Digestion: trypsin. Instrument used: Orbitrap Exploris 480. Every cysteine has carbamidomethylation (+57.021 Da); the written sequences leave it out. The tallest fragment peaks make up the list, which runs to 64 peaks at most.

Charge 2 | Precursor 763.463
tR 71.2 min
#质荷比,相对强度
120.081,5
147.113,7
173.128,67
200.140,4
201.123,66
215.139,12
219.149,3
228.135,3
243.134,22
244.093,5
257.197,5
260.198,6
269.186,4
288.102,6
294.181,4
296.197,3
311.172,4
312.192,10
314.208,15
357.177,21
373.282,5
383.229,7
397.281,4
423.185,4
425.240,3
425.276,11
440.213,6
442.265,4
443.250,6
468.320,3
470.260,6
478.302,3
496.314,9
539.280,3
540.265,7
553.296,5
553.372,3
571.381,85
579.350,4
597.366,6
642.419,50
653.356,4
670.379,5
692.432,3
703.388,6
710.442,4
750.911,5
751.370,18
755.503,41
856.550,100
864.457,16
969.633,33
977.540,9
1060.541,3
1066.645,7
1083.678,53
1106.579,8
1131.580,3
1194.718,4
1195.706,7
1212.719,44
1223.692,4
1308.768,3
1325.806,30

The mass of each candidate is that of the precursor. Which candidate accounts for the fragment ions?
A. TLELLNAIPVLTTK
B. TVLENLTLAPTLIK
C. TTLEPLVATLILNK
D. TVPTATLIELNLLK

TVLENLTLAPTLIK, choice B. Matched fragment ions of the b and y series: 2 for A, 15 for B, 1 for C and 6 for D.

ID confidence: high
Identified fragments: 856.55 = y8; 571.38 = y5; 173.13 = a2; 201.12 = b2; 1083.68 = y10; 642.42 = y6; 1212.72 = y11; 755.50 = y7; 969.63 = y9; 1325.81 = y12; 243.13 = int. LE; 357.18 = int. LEN; 314.21 = b3; 215.14 = int. LT; 425.28 = int. PTLI; 312.19 = int. PTL; 383.23 = int. TLAP; 147.11 = y1; 540.27 = b5-NH3; 1066.65 = y10-NH3; 260.20 = y2; 470.26 = int. LENL; 443.25 = b4; 670.38 = b6; 244.09 = int. EN; 373.28 = y3; 294.18 = int. PTL-H2O; 1194.72 = y11-H2O; 442.27 = int. NLTL; 200.14 = int. NL-CO; 653.36 = b6-NH3; 553.37 = y5-H2O; 228.14 = int. NL; 296.20 = b3-H2O; 539.28 = b5-H2O; 425.24 = b4-H2O; 1308.77 = y12-NH3